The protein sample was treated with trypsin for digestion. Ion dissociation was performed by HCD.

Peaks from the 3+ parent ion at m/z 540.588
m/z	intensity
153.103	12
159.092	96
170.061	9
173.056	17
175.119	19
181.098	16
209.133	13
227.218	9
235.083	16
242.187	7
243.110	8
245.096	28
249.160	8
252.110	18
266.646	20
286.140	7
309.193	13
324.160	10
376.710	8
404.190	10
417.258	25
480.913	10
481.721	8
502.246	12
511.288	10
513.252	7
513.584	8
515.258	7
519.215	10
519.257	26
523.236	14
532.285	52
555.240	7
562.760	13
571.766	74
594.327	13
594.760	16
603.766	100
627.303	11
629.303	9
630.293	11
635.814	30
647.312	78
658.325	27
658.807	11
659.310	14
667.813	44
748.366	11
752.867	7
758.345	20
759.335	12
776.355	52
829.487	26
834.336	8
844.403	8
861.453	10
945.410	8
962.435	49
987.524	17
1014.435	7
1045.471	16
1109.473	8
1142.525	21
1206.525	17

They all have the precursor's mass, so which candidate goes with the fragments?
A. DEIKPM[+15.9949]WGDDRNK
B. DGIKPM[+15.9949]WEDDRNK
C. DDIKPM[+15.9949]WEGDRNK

Candidate B.

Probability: 99%
Fragment ions: 603.766 = y(9)^2+ | 159.092 = W immonium | 647.312 = y(5) | 571.766 = y(9)-CH4SO^2+ | 776.355 = y(6) | 532.285 = y(4) | 962.435 = y(7) | 667.813 = y(10)^2+ | 635.814 = y(10)-CH4SO^2+ | 245.096 = int. PM[+15.9949] | 658.325 = b(6) | 519.257 = precursor-CH4SO^3+ | 417.258 = y(3) | 1142.525 = y(9)-CH4SO | 758.345 = y(6)-H2O | 266.646 = y(4)^2+ | 1206.525 = y(9) | 173.056 = b(2) | 1045.471 = y(8)-CH4SO | 594.760 = y(9)-H2O^2+ | 523.236 = y(8)-CH4SO^2+ | 659.310 = y(10)-H2O^2+ isotope | 594.327 = b(6)-CH4SO | 209.133 = y(3)^2+ | 502.246 = y(12)^3+ | 759.335 = y(6)-NH3 | 658.807 = y(10)-H2O^2+ | 324.160 = y(5)^2+ | 511.288 = b(5) | 629.303 = y(5)-H2O | 481.721 = y(7)^2+ | 844.403 = b(7) | 1109.473 = y(8) | 945.410 = y(7)-NH3 | 752.867 = y(12)^2+ | 515.258 = y(4)-NH3 | 286.140 = b(3) | 555.240 = y(8)^2+ | 242.187 = int. IK